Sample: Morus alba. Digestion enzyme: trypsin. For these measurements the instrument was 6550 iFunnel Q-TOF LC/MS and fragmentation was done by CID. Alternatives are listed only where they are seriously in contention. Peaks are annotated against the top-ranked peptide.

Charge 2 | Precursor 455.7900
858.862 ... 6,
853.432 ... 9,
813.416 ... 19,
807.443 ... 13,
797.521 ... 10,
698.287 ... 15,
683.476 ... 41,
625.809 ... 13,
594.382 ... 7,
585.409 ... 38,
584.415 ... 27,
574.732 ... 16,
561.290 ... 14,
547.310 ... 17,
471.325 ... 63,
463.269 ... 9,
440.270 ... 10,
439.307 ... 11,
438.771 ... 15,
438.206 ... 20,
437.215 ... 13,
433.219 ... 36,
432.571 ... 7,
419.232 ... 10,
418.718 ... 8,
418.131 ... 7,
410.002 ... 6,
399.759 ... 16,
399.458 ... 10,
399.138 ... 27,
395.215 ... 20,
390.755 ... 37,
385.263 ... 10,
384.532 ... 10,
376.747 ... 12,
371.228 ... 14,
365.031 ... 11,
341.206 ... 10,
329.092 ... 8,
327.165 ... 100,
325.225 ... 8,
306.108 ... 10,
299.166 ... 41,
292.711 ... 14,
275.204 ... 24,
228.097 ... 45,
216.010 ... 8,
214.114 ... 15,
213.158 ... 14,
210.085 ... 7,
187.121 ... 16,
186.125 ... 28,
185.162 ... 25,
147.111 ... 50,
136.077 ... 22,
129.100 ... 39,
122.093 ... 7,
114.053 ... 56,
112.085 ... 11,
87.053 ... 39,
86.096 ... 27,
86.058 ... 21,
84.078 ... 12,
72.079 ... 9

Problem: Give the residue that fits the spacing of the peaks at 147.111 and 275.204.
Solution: A residue mass of 128.095, that of lysine (K), matches the observed gap of 128.093.

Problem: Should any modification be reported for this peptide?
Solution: Yes, it carries acetylation on the N-terminus.

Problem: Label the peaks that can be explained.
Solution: 147.111 y1 +K, 275.204 y2 +K, 471.325 y4 +PV, 584.415 y5 +I, 292.711 y5++, 683.476 y6 +V, 797.521 y7 +N, 114.053 b1 +[+42.0106]-A, 228.097 b2 +N, 327.165 b3 +V, 129.100 y1-H2O, 390.755 y7-NH3++, 210.085 b2-H2O, 86.058 a1, 299.166 a3, 185.162 int(VI-CO), 213.158 int(VI), 72.079 immonium V, 86.096 immonium L/I, 87.053 immonium N

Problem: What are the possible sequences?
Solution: [+42.0106]-ANVIPVKK (secure)

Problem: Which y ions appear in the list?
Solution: y1, y2, y4, y5, y6 and y7.

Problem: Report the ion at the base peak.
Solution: The signal at m/z 327.165 is annotated b3: the first 3 residues (ANV), charge 1+.